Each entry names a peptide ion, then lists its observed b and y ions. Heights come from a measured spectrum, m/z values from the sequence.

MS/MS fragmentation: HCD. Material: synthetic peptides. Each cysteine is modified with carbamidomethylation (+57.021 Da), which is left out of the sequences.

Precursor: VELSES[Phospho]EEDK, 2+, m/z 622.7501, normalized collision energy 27
147.113	9	y1
229.118	100	b2
262.140	9	y2
342.202	9	b3
391.182	4	y3
508.695	12	y8(2+)
687.223	5	y5
903.298	32	y7
1016.382	59	y8
1145.425	8	y9

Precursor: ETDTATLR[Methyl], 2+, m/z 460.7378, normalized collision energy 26
189.135	15	y1
231.098	11	b2
288.179	4	y5(2+)
302.219	25	y2
346.124	1	b3
396.217	3	y7(2+)
403.266	97	y3
474.303	100	y4
575.351	40	y5
690.378	64	y6
791.426	7	y7

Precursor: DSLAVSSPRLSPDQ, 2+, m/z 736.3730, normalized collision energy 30
147.076	28	y1
203.066	9	b2
262.103	3	y2
316.150	47	b3
359.156	17	y3
387.187	60	b4
446.188	3	y4
486.256	8	b5
573.288	2	b6
812.426	29	y7
899.458	27	y8
913.474	1	b9
986.490	100	y9
1026.558	2	b10
1085.559	48	y10
1113.590	14	b11
1156.596	26	y11
1325.670	5	b13

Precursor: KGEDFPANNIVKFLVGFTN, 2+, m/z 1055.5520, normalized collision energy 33
133.061	20	y1
186.124	13	b2
234.108	97	y2
315.166	39	b3
381.177	15	y3
430.193	92	b4
438.198	13	y4
487.222	19	b9(2+)
537.267	29	y5
543.764	13	b10(2+)
577.262	100	b5
626.358	3	y11(2+)
650.351	13	y6
657.346	7	b12(2+)
674.314	6	b6
730.880	40	b13(2+)
745.352	19	b7
767.425	2	y14(2+)
787.422	24	b14(2+)
797.419	7	y7
836.956	16	b15(2+)
840.959	2	y15(2+)
859.394	15	b8
865.467	4	b16(2+)
925.514	29	y8
939.001	6	b17(2+)
973.437	25	b9
989.525	4	b18(2+)
1024.583	9	y9
1086.521	40	b10
1185.590	58	b11
1313.685	7	b12
1460.753	2	b13

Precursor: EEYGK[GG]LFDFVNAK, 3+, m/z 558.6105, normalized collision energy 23
147.113	2	y1
218.150	2	y2
259.092	12	b2
289.668	6	y5(2+)
332.193	8	y3
347.182	7	y6(2+)
417.703	3	b6(2+)
420.716	33	y7(2+)
422.156	1	b3
431.261	20	y4
477.258	16	y8(2+)
491.237	4	b7(2+)
548.751	2	b8(2+)
578.330	37	y5
598.327	6	y9(2+)
626.838	21	y10(2+)
693.357	100	y6
708.370	38	y11(2+)
721.315	3	b5
772.891	2	y12(2+)
834.399	4	b6
840.425	43	y7
953.509	7	y8

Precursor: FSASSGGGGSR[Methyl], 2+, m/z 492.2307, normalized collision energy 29
189.135	6	y1
235.108	38	b2
306.145	6	b3
390.210	4	y4
393.177	4	b4
447.231	20	y5
504.252	72	y6
591.284	89	y7
678.317	100	y8
749.354	92	y9
836.386	42	y10

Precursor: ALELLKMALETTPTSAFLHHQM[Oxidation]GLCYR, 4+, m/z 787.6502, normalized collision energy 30
175.119	8	y1
185.128	19	b2
314.171	16	b3
427.255	12	b4
498.213	1	y3
540.339	9	b5
540.739	6	y8(2+)
556.823	2	b10(2+)
579.605	2	y14(3+)
607.347	2	b11(2+)
609.269	8	y9(2+)
611.956	42	y15(3+)
645.638	5	y16(3+)
665.811	4	y10(2+)
668.318	4	y5
739.345	7	y11(2+)
774.864	10	y12(2+)
799.475	9	b7
815.354	4	y6
818.380	20	y13(2+)
827.427	1	b22(3+)
868.903	19	y14(2+)
870.087	2	y22(3+)
870.512	13	b8
917.430	100	y15(2+)
943.412	6	y7
945.477	2	y24(3+)
967.954	8	y16(2+)
983.596	8	b9
988.491	5	y25(3+)
1018.477	10	y17(2+)
1080.471	7	y8
1082.999	4	y18(2+)
1112.638	10	b10
1213.686	2	b11
1217.530	5	y9

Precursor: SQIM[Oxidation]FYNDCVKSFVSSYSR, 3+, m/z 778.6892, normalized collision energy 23
175.119	2	y1
216.098	95	b2
262.151	2	y2
329.182	24	b3
425.214	1	y3
476.217	19	b4
512.246	3	y4
530.775	8	y9(2+)
599.278	17	y5
623.286	7	b5
660.324	7	y11(2+)
698.347	18	y6
717.838	6	y12(2+)
745.326	5	b12(2+)
774.859	25	y13(2+)
786.349	4	b6
818.860	2	b13(2+)
845.415	5	y7
856.391	50	y14(2+)
868.395	3	b14(2+)
929.925	82	y15(2+)
932.447	14	y8
1003.443	100	y16(2+)
1059.985	98	y17(2+)
1274.518	2	b10
1319.641	1	y11

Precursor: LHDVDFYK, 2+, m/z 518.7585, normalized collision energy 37
147.113	81	y1
251.150	100	b2
310.176	61	y2
366.177	32	b3
457.245	35	y3
462.217	50	y7(2+)
465.246	3	b4
572.271	16	y4
580.273	30	b5
671.340	13	y5
727.341	11	b6
786.367	43	y6
923.426	7	y7

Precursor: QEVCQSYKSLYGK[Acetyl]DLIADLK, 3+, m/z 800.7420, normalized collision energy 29
147.113	30	y1
258.108	42	b2
260.197	79	y2
357.177	27	b3
375.224	23	y3
446.261	47	y4
479.284	6	y8(2+)
507.795	3	y9(2+)
517.208	7	b4
555.748	6	b9(2+)
559.345	29	y5
589.327	14	y10(2+)
672.429	29	y6
753.432	16	y13(2+)
787.456	53	y7
834.964	12	y14(2+)
878.480	20	y15(2+)
895.361	7	b7
942.509	20	y16(2+)
957.562	19	y8
1013.501	3	b17(2+)
1014.583	100	y9
1022.525	40	y17(2+)
1072.059	33	y18(2+)
1136.580	3	y19(2+)
1177.646	61	y10
1290.730	10	y11
1377.762	24	y12
1443.657	9	b12

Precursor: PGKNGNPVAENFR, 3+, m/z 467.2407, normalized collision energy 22
318.659	2	y5(2+)
333.172	16	b7(2+)
382.706	42	b8(2+)
416.719	32	y7(2+)
418.225	5	b9(2+)
436.230	5	y3
454.241	3	b5
482.746	2	b10(2+)
565.273	14	y4
568.284	11	b6
636.310	100	y5
651.831	8	y12(2+)
735.378	6	y6
832.431	7	y7

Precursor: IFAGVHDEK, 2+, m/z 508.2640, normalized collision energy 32
147.113	6	y1
261.160	26	b2
276.155	7	y2
332.197	3	b3
342.669	3	y6(2+)
378.188	8	y7(2+)
391.182	6	y3
451.722	15	y8(2+)
528.241	24	y4
684.331	29	y6
740.373	5	b7
755.368	100	y7
902.437	47	y8

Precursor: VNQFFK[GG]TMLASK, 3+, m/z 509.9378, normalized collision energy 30
147.113	19	y1
214.119	26	b2
234.145	41	y2
305.182	40	y3
342.177	25	b3
418.266	44	y4
446.750	23	y7(2+)
489.246	15	b4
490.253	4	b7(2+)
520.284	27	y8(2+)
549.307	43	y5
593.818	19	y9(2+)
636.314	5	b5
650.354	100	y6
657.847	19	y10(2+)
691.350	2	b11(2+)
714.869	19	y11(2+)
892.492	20	y7
1039.560	16	y8
1186.629	17	y9